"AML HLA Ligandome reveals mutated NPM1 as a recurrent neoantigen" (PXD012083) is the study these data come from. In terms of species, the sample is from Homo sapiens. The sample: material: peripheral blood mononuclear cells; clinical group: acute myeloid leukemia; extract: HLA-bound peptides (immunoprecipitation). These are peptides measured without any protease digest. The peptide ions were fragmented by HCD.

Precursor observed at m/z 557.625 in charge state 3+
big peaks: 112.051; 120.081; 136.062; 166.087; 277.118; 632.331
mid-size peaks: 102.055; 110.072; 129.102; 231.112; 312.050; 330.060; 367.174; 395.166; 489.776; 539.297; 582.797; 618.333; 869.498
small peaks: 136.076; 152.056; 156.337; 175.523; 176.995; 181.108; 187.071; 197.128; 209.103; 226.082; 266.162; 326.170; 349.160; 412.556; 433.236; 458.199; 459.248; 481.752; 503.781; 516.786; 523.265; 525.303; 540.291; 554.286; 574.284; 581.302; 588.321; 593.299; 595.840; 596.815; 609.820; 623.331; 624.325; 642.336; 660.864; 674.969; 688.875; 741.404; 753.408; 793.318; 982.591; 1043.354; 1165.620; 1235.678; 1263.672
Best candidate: ADAHKGRKNEGVIEF (0.99)
PTMs: none | Chemical formula: C72H115N23O23 | Calculated mass: 1669.8536 Da | Explained intensity: 47% | Source protein: Serine/arginine-rich splicing factor 4 (SRSF4, Q08170) | Location: 133-147
Fragment ions: 102.055: imm. E | 110.072: imm. H | 120.081: imm. F | 166.087: y1+ | 181.108: internal-AH-CO | 187.071: b2+ | 209.103: internal-AH | 266.162: internal-HK | 277.118: y2-H2O+ | 367.174: a4+ | 395.166: b4+ | 459.248: y8-H2O++ | 523.265: b5+ | 554.286: b10++ | 574.284: b11-NH3++ | 582.797: b11++ | 623.331: b12-H2O++ | 632.331: b12++ | 688.875: b13++ | 1263.672: b12+